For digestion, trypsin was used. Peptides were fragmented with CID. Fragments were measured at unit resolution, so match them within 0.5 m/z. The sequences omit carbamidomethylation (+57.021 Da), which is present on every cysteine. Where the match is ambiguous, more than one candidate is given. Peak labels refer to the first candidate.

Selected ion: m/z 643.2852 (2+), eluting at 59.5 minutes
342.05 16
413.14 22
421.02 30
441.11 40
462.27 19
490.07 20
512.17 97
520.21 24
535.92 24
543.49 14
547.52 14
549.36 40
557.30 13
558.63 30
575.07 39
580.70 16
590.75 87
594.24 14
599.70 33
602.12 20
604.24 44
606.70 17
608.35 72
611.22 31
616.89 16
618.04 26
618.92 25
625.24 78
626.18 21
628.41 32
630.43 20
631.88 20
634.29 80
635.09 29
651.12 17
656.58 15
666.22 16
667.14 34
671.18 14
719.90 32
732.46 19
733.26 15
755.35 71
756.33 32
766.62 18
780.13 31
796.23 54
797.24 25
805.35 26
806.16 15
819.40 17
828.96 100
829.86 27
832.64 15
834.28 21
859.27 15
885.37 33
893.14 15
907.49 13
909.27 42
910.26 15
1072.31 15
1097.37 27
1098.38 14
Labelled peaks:
634.29  precursor-H2O²⁺
796.23  y6
909.27  y7
549.36  y9²⁺
667.14  y5
599.70  y10²⁺
421.02  y3
1097.37  y9
797.24  y6+i
520.21  y4
490.07  b5
910.26  y7+i
1098.38  y9+i
Peptide call: STGMIEM(ox)VMDR
Confidence: likely
Alternative assignments: STGMIEMVM(ox)DR, long shot
These differ only in where the modification sits.